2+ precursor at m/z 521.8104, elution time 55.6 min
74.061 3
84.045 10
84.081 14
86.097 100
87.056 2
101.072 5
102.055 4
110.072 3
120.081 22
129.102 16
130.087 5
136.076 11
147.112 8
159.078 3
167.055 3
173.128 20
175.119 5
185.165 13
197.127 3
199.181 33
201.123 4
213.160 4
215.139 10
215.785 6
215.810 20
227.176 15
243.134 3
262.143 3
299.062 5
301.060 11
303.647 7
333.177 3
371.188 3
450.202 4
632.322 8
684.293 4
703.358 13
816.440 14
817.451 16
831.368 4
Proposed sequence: LLIAGELADK - 99%
Modified residues: none; Formula: C47H83N11O15; Theoretical neutral mass: 1041.6070 Da; Error: -0.7 ppm; Explained intensity: 60%; Bond coverage: 6 of 9; Residues the ladder does not order: G5-L7
Ions assigned: immonium L/I (86.097), a2 (199.181), y1-H2O (129.102), b2 (227.176), immonium K-NH3 (84.081), y8 (816.440), y7 (703.358), immonium E-H2O (84.045), int. EL-CO (215.139), y1 (147.112), y6 (632.322), y1-NH3 (130.087), immonium E (102.055), int. EL (243.134), y2 (262.143), y3 (333.177), int. IAGE (371.188)

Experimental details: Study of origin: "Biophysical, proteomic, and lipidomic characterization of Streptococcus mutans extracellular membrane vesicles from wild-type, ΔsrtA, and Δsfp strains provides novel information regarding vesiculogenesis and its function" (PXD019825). Source species: Streptococcus mutans serotype C. The sample: material: cytoplasmic membrane; medium: Terleckyj defined medium; genotype: sfp deletion. Cleavage enzyme: trypsin. Run on Q Exactive HF.